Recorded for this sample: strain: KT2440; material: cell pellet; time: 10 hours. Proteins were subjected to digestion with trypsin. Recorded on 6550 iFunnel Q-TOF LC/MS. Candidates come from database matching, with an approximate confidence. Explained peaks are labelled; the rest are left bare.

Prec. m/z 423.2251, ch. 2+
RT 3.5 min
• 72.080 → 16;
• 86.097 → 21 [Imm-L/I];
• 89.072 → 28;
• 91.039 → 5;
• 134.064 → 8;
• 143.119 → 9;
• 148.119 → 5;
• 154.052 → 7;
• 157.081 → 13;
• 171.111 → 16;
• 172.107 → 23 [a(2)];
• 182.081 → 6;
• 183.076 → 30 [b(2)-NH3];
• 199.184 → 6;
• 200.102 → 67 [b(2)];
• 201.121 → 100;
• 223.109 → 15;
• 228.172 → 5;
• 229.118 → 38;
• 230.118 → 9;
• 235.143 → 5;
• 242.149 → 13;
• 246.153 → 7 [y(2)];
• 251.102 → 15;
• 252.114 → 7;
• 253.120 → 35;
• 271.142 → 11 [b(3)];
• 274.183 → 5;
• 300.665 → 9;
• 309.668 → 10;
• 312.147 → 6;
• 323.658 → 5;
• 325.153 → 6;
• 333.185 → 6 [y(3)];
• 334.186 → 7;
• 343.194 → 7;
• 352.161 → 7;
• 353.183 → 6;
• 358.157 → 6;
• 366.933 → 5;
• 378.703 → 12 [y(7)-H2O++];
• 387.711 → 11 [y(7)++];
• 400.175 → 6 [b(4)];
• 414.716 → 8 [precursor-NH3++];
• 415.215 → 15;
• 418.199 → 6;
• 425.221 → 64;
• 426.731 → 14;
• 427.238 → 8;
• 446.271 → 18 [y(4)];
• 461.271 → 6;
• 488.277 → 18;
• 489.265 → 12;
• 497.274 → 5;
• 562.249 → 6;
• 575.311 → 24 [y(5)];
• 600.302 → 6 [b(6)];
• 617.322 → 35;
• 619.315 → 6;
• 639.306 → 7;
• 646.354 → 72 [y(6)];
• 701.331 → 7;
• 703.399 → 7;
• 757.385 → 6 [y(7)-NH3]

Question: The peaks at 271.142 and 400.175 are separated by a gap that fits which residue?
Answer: The gap amounts to 129.033; the matching residue is glutamate (E) at residue mass 129.043.

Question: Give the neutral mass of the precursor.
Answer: 844.436 Da = 2 × (m/z − 1.00728).

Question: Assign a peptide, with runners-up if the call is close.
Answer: AQAELSAR
Match probability: 99%
Other contenders: none close

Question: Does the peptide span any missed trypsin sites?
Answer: No.

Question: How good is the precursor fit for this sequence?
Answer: The expected m/z is 423.2274, making the error -5.5 ppm.